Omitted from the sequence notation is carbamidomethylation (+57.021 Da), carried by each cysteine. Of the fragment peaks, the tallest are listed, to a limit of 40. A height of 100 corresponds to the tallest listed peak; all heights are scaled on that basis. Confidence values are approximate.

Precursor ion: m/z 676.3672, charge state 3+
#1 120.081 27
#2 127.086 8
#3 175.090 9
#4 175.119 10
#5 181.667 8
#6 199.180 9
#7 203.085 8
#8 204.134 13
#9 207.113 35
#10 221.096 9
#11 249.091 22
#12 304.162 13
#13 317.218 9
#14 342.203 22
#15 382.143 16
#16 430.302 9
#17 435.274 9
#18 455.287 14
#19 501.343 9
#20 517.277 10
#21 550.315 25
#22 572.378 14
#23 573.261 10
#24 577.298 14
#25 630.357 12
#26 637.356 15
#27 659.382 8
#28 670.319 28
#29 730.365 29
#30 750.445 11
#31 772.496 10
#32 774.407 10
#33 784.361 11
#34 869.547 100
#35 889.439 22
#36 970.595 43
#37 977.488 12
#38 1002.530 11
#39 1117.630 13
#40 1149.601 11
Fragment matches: {"175.119": "y1+ +R", "304.162": "y2+ +E", "573.261": "y5+ +PGD", "670.319": "y6+ +P", "784.361": "y7+ +N", "730.365": "y14++", "342.203": "b3+ +LLD", "455.287": "b4+ +L", "199.180": "a2+", "577.298": "int(PPAPVD)"}
Proposed peptide: LLDLLPPAPVDVNPPGDER - 90%
Matched intensity: 23% | Bonds covered: 8 of 18 | Order taken from the database: L1-D3, P6-V12, P15-D17

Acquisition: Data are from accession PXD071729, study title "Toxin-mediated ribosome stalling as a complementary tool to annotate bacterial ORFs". Sample from Mycobacterium tuberculosis H37Rv. Proteins were digested with trypsin. Instrument | Orbitrap Eclipse.